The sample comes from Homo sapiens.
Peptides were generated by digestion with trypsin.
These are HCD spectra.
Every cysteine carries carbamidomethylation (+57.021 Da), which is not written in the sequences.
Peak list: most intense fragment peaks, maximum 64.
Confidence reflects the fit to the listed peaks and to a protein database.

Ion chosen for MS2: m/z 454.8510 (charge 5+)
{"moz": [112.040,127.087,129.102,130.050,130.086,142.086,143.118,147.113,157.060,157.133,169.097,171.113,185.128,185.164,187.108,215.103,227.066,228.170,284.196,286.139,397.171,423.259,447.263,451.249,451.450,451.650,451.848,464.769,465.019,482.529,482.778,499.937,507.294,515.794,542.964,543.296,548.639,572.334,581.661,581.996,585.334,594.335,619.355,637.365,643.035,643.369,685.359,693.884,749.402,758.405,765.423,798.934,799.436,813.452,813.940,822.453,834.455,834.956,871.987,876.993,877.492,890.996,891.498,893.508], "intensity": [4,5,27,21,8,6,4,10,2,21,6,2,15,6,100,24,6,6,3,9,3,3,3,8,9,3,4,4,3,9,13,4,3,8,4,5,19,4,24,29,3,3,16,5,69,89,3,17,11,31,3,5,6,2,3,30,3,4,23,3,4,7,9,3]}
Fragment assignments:
187.108 → int(DV-CO)
643.369 → y16^3+ isotope
643.035 → y16^3+
758.405 → y12^2+
822.453 → y13^2+
581.996 → y14^3+ isotope
129.102 → y1-H2O
581.661 → y14^3+
215.103 → int(DV)
871.987 → y14^2+
130.050 → b1
157.133 → int(AI-CO)
548.639 → y13^3+
693.884 → y11^2+
619.355 → y15^3+
185.128 → int(AI)
749.402 → y12-H2O^2+
147.113 → y1
286.139 → int(DVA)
451.450 → prec-NH3^5+
451.249 → prec-H2O^5+
130.086 → y1-NH3
515.794 → y8^2+
228.170 → int(VK)
227.066 → b2-H2O
451.848 → prec-NH3^5+ 2nd isotope
572.334 → y9^2+
143.118 → int(VA-CO)
397.171 → b4-H2O
423.259 → y3
451.650 → prec-NH3^5+ isotope
813.940 → y13-NH3^2+
284.196 → int(VAI)
765.423 → y6
447.263 → y7^2+
813.452 → y13-H2O^2+
171.113 → int(VA)
Suggested sequence: (ac)-SDVAIVKEGWLHKRGEYIK
Probability correct: 99%
Formula: C104H164N28O29
Error: -1.4 ppm
Backbone bonds with an ion: 13 of 18